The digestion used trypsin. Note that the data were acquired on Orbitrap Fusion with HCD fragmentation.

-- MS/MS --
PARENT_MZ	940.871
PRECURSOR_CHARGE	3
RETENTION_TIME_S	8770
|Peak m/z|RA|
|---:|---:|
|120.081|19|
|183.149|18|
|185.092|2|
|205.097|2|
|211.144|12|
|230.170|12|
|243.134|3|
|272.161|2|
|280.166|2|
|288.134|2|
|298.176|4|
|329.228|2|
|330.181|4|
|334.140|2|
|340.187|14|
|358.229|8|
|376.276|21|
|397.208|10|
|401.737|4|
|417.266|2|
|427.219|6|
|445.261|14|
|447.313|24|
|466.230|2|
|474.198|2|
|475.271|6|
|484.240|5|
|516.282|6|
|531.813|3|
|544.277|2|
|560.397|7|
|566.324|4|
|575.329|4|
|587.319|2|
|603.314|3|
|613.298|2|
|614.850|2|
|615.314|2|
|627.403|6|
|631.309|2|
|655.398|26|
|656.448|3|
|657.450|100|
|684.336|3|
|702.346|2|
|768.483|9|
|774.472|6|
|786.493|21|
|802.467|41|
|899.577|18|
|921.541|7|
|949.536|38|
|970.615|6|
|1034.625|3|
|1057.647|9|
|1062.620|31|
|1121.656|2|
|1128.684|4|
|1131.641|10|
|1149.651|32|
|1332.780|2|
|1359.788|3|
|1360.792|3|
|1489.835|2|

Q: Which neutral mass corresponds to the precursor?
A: Computed: 2819.591 Da. Method: (m/z − 1.00728) × 3.

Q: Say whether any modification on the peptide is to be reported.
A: Yes. To be listed: a TMT 6/10/11-plex tag on the N-terminus and a TMT 6/10/11-plex tag on K22.

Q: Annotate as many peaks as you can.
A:
  376.276 y1 +K(tmt)
  447.313 y2 +A
  560.397 y3 +L
  657.450 y4 +P
  329.228 y4²⁺
  786.493 y5 +E
  899.577 y6 +L
  970.615 y7 +A
  1057.647 y8 +S
  1128.684 y9 +A
  1332.780 y11 +GF
  358.229 b1 +(tmt)-Q
  445.261 b2 +S
  655.398 b4 +PI
  802.467 b5 +F
  949.536 b6 +F
  1062.620 b7 +I
  1149.651 b8 +S
  1359.788 b10 +PI
  768.483 y5-H2O
  1131.641 b8-H2O
  417.266 a2
  627.403 a4
  774.472 a5
  921.541 a6
  1034.625 a7
  1121.656 a8
  183.149 internal PI-CO
  185.092 internal SP
  205.097 internal GF
  211.144 internal PI
  243.134 internal IE
  272.161 internal SAL
  280.166 internal SPI-H2O
  298.176 internal SPI
  334.140 internal EGF
  340.187 internal PIE
  397.208 internal PIEG
  427.219 internal SPIE
  544.277 internal PIEGF
  615.314 internal PIEGFA
  120.081 F immonium
  230.170 tag ion
  1360.792 b10 iso1

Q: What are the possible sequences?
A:
#1 (tmt)-QSPIFFISPIEGFASALEPLAK(tmt) (prob. 0.99)

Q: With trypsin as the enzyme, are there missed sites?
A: Zero.

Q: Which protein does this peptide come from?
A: Fatty acid synthase (FASN1, B7Z001), residues 2284 to 2305.

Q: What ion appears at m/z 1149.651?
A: m/z: 1149.651 | Ion: b8 | Description: the first 8 residues (QSPIFFIS), charge 1+

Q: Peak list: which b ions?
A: b1, b2, b4, b5, b6, b7, b8 and b10.